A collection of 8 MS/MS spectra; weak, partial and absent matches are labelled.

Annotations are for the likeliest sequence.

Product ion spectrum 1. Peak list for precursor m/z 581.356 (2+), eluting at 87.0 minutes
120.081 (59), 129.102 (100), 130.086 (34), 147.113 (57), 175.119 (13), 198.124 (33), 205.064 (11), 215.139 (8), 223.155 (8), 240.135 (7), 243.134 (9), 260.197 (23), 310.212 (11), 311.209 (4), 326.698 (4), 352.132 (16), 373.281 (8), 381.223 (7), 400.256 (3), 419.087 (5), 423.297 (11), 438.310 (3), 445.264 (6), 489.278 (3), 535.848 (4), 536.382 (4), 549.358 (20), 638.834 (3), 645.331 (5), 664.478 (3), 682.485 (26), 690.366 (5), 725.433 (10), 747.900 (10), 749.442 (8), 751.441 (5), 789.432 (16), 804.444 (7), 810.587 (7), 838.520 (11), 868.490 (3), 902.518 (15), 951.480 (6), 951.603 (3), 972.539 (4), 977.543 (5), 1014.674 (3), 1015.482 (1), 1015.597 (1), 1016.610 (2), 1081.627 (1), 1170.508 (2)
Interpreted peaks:
147.113,y1
260.197,y2
373.281,y3
682.485,y6
810.587,y7
1014.674,y9
205.064,b2
352.132,b3
690.366,b6
789.432,b7
902.518,b8
1015.597,b9
129.102,y1-H2O
130.086,y1-NH3
725.433,b7-CH4SO
838.520,b8-CH4SO
951.603,b9-CH4SO
549.358,precursor-CH4SO^2
310.212,int PLV
423.297,int PLVL
438.310,int KPLV
536.382,int PLVLL
120.081,immonium F
Peptide candidates:
1) M(ox)GFKPLVLLK 99%

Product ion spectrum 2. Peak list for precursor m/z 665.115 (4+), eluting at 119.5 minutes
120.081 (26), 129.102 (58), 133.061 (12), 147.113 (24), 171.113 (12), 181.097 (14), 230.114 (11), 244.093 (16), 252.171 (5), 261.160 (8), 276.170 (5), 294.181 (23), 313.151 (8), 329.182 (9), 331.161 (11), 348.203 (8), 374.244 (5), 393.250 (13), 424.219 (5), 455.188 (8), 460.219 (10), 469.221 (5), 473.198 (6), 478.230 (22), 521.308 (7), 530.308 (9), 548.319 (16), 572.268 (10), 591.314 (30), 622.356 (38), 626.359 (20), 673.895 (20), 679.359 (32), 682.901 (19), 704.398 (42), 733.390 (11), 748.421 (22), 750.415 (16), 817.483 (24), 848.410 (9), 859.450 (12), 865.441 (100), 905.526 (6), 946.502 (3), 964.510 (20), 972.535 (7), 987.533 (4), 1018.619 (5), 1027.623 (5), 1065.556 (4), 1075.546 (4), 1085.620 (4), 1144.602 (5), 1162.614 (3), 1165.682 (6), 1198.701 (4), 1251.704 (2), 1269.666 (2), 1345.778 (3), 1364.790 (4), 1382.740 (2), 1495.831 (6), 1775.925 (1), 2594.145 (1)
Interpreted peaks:
147.113,y1
294.181,y2
393.250,y3
521.308,y4
261.160,y4^2
622.356,y5
750.415,y6
865.441,y7
964.510,y8
1065.556,y9
1162.614,y10
331.161,b3
478.230,b4
591.314,b5
704.398,b6
817.483,b7
1027.623,b9
1251.704,b11
626.359,b11^2
1364.790,b12
682.901,b12^2
1495.831,b13
748.421,b13^2
129.102,y1-H2O
276.170,y2-H2O
733.390,y6-NH3
848.410,y7-NH3
424.219,y7-H2O^2
946.502,y8-H2O
1144.602,y10-H2O
313.151,b3-H2O
460.219,b4-H2O
673.895,b12-H2O^2
230.114,int QT
244.093,int N(deam)Q
329.182,int TQV
348.203,int PLH
374.244,int FLI
469.221,int HSLM
473.198,int N(deam)QTQ
548.319,int PLHSL
679.359,int PLHSLM
120.081,immonium F
Peptide candidates:
1) SDKFLIIPLHSLMPTVN(deam)QTQVFK 98%

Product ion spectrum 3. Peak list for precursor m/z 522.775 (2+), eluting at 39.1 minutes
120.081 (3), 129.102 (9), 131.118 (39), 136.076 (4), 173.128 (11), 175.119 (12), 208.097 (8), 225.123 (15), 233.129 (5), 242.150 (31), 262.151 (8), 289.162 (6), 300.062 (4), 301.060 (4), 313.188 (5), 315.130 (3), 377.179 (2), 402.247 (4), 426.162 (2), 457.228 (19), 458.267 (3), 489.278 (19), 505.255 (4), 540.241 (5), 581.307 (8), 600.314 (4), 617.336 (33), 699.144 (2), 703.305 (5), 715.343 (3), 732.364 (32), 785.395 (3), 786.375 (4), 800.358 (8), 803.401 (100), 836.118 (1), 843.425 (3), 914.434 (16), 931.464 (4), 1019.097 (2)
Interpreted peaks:
175.119,y1
289.162,y2
402.247,y3
489.278,y4
617.336,y5
732.364,y6
803.401,y7
931.464,y8
242.150,b2
313.188,b3
600.314,y5-NH3
715.343,y6-NH3
785.395,y7-H2O
786.375,y7-NH3
914.434,y8-NH3
457.228,y8-H2O^2
225.123,b2-NH3
315.130,int QAN(deam)
Peptide candidates:
1) LQAN(deam)QSLNR 99%

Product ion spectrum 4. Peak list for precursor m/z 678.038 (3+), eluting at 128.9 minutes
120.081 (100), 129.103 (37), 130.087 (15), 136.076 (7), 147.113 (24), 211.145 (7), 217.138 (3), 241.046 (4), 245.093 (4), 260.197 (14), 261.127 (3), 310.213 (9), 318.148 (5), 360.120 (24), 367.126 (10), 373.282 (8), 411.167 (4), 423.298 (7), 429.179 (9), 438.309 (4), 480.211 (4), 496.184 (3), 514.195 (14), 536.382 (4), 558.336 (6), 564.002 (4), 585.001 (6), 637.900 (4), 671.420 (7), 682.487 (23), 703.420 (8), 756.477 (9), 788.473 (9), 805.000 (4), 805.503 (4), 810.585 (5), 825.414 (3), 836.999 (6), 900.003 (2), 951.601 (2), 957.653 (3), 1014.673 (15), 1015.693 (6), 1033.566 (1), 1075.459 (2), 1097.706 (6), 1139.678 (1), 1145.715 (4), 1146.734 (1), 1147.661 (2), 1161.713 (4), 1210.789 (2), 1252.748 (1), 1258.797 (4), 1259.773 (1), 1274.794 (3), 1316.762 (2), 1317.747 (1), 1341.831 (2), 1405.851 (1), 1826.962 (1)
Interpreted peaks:
147.113,y1
260.197,y2
373.282,y3
682.487,y6
810.585,y7
957.653,y8
1014.673,y9
1161.713,y10
1274.794,y11
637.900,y11^2
703.420,y12^2
788.473,y14^2
836.999,y15^2
558.336,y15^3
245.093,b2
360.120,b3
514.195,b5
1075.459,b10
129.103,y1-H2O
130.087,y1-NH3
1097.706,y10-CH4SO
1210.789,y11-CH4SO
1341.831,y12-CH4SO
671.420,y12-CH4SO^2
756.477,y14-CH4SO^2
805.000,y15-CH4SO^2
496.184,b5-H2O
211.145,int PL
261.127,int LM(ox)
310.213,int PLV
318.148,int LM(ox)G
367.126,int D(-h2o)DPG
423.298,int PLVL
438.309,int KPLV
536.382,int PLVLL
120.081,immonium F
805.503,y15-CH4SO^2 isotope
Peptide candidates:
1) FD(-h2o)DPGLMLM(ox)GFKPLVLLK 55%
2) FD(-h2o)DPGLM(ox)LMGFKPLVLLK 25%
3) FDD(-h2o)PGLMLM(ox)GFKPLVLLK 10%
The peaks do not settle the modification site.

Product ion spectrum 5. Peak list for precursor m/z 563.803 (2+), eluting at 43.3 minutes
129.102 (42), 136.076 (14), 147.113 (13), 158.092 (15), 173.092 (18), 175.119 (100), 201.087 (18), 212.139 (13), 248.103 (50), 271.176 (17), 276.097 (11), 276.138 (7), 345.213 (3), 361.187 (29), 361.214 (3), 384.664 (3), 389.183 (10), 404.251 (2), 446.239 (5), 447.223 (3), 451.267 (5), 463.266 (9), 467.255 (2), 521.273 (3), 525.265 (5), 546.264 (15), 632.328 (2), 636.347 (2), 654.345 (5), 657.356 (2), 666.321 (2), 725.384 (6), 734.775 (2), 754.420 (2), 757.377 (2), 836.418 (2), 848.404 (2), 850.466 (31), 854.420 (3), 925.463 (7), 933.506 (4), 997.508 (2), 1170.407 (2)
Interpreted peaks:
147.113,y1
404.251,y4
654.345,y6
850.466,y8
997.508,y9
276.138,b2
129.102,y1-H2O
933.506,y9-CH4SO
212.139,b2-CH4SO
136.076,immonium Y
Peptide candidates:
1) KM(ox)PVSYLGSK with an M+1 precursor 99%

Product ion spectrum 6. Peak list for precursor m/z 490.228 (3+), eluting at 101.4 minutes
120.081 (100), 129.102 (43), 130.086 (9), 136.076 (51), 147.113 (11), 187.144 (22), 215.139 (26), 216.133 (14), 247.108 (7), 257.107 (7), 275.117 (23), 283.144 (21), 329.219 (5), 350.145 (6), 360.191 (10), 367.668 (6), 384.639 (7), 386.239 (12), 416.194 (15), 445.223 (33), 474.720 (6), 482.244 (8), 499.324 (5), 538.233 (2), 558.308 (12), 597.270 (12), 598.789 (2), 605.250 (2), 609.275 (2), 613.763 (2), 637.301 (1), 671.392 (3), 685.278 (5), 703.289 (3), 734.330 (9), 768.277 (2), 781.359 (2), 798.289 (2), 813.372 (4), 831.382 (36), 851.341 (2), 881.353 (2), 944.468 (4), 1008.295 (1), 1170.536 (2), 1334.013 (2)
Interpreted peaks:
147.113,y1
734.330,b7
367.668,b7^2
881.353,b8
129.102,y1-H2O
130.086,y1-NH3
216.133,a2
Peptide candidates:
1) KDSSSQTM(ox)PVEDK with an M+1 precursor 30%

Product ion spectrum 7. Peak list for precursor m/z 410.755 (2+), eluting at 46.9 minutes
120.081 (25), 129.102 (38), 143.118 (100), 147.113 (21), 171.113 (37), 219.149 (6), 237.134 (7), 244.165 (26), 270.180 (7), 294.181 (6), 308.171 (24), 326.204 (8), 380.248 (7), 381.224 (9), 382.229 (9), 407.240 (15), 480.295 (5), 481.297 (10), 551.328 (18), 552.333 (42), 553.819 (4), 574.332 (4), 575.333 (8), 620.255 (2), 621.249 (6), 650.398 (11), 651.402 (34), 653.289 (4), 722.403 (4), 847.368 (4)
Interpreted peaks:
147.113,y1
244.165,y2
381.224,y3
480.295,y4
551.328,y5
650.398,y6
171.113,b2
270.180,b3
129.102,y1-H2O
143.118,a2
237.134,int VH
308.171,int AVH
407.240,int VAVH
Peptide candidates:
1) GLVAVHPK 99%

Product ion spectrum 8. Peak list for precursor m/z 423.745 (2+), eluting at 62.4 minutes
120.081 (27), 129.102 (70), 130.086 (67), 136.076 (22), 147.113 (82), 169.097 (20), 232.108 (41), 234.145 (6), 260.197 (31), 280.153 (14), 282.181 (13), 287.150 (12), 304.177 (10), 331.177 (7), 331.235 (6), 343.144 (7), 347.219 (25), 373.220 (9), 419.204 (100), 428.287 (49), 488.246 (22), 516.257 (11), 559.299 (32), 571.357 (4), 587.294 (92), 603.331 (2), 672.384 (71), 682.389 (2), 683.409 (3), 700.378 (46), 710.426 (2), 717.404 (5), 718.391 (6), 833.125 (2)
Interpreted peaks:
147.113,y1
260.197,y2
331.235,y3
428.287,y4
304.177,b2
419.204,b3
516.257,b4
587.294,b5
700.378,b6
129.102,y1-H2O
130.086,y1-NH3
682.389,y6-NH3
287.150,b2-NH3
559.299,a5
672.384,a6
169.097,int PA
282.181,int PAL
120.081,immonium F
Peptide candidates:
1) FRDPALK 98%

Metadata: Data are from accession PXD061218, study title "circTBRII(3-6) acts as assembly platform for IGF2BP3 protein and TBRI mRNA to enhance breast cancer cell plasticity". Biological source: Homo sapiens. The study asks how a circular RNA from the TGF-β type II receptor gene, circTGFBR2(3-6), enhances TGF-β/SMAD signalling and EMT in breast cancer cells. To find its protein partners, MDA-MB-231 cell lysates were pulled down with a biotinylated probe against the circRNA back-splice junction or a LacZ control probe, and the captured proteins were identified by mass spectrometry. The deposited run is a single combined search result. Sample details: strain: MDA-MB-231; material: cell lysate; extract: RNA pull-down with biotinylated antisense probe, on-bead tryptic digest. The peptides come from proteins digested with trypsin. Mass spectrometer Orbitrap Exploris 480, fragmentation HCD.